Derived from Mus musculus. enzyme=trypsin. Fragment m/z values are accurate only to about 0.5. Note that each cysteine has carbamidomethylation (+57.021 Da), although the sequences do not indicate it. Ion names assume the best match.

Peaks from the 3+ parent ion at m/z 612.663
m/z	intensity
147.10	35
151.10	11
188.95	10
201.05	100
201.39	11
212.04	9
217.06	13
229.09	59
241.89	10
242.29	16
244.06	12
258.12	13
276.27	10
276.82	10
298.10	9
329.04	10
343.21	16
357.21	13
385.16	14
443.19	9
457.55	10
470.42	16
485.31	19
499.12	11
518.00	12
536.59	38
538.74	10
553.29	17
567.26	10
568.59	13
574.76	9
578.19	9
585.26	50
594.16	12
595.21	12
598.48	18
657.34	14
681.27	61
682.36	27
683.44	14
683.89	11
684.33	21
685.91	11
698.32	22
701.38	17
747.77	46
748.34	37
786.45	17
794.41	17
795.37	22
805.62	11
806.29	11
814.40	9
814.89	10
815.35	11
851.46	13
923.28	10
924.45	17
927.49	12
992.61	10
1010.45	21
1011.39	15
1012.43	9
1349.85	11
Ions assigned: 147.10 y1 | 201.05 a2 | 229.09 b2 | 258.12 y2-H2O | 276.27 y2 | 457.55 b8^2+ | 499.12 y13^3+ | 536.59 y14^3+ | 567.26 b5-H2O | 578.19 b10^2+ | 585.26 b5 | 594.16 y5 | 681.27 y6 | 682.36 y6 isotope | 684.33 y12^2+ | 698.32 b6 or b13-H2O^2+ | 747.77 y13^2+ | 794.41 y7 | 923.28 y8 | 1010.45 y9 | 1011.39 y9 isotope
Possible peptides:
- DLIKDLKSELSGNFEK	secure
Modifications: none
Protein match: Annexin A11 (Anxa11, P97384)
Neutral mass: 1834.967 Da